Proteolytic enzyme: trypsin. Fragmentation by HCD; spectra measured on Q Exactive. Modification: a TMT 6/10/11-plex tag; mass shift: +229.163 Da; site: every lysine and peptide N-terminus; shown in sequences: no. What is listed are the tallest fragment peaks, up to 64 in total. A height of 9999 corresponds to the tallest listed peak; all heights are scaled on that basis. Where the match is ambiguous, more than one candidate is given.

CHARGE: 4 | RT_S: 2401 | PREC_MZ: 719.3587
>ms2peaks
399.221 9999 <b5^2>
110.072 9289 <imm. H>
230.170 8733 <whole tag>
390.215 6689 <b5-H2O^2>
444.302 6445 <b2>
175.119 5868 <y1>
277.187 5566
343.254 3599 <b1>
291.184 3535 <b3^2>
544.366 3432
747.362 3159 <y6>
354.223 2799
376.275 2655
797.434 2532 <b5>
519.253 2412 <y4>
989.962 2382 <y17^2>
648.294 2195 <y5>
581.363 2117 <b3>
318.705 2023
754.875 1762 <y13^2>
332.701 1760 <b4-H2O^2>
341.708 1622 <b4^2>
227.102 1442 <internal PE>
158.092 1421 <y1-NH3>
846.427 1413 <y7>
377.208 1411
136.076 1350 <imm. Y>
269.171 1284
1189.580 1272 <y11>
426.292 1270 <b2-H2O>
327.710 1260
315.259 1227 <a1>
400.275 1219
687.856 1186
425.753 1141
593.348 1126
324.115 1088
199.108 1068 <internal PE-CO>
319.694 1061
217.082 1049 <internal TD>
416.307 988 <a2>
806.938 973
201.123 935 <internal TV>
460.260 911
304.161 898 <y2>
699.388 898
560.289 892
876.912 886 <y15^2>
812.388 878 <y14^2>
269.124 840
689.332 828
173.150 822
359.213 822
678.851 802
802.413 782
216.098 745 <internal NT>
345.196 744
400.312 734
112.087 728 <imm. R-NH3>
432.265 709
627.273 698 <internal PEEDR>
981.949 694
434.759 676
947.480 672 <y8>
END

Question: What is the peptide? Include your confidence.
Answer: {"LTHTDVPEEDRYGNATVVENTER": "almost certain, 99%"}

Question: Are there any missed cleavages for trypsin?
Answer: The number of missed sites is 1: after R11.

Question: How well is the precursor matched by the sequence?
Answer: Since the calculated m/z is 719.3571, the error works out to +2.2 ppm.